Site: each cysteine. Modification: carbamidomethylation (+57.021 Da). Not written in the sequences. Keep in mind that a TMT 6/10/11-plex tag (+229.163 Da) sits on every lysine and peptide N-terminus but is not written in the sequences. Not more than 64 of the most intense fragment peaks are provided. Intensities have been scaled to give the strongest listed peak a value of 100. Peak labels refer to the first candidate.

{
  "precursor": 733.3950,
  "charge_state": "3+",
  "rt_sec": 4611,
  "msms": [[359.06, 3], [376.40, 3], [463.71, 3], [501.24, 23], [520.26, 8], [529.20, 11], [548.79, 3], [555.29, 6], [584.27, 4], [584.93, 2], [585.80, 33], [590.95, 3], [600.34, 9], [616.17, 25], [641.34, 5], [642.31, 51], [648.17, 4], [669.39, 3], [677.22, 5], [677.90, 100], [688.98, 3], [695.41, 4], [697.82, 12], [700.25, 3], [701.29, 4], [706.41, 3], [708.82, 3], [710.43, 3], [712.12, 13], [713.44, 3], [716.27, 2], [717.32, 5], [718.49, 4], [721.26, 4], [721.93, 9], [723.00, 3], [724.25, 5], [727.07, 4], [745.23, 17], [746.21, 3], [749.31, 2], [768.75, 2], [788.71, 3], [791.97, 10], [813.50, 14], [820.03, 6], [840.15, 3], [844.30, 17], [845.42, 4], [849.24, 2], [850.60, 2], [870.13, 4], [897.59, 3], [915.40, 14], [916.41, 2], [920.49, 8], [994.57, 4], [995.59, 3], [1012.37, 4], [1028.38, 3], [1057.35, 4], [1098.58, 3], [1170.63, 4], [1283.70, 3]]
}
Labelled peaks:
- y4, 501.24
- y5, 616.17
- y6, 745.23
- y7, 844.30
- y8, 915.40
- y9, 1028.38
- y17++, 920.49
- b1, 359.06
- b3, 600.34
- b8++, 529.20
- b9, 1170.63
- b9++, 585.80
- b10, 1283.70
- b10++, 642.31
- b11++, 677.90
- b13++, 791.97
- y6 iso1, 746.21
- y7 iso1, 845.42
- y8 iso1, 916.41
Rank 1: EQIPAGTMLLAVEDPQTR
Chance of being right: 99%
Molecular formula: C92[13C]4H161N24[15N]O31S; Theoretical neutral mass: 2197.1616 Da; Cleavages seen: 9 of 17; Protein: L-fucose kinase (Fcsk, Q7TMC8); Residues: 36-53; Precursor neutral mass: 2197.163 Da

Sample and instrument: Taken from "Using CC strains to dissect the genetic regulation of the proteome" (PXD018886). The sample was taken from Mus musculus. Sample conditions: material: liver; strain: Collaborative Cross inbred strains (mixed); mixed: 10 Collaborative Cross mice of both sexes plus pooled reference channel. Digestion: trypsin. Precursors were fragmented using CID; instrument: Orbitrap Fusion Lumos. MS2 resolution: low (0.5 m/z tolerance).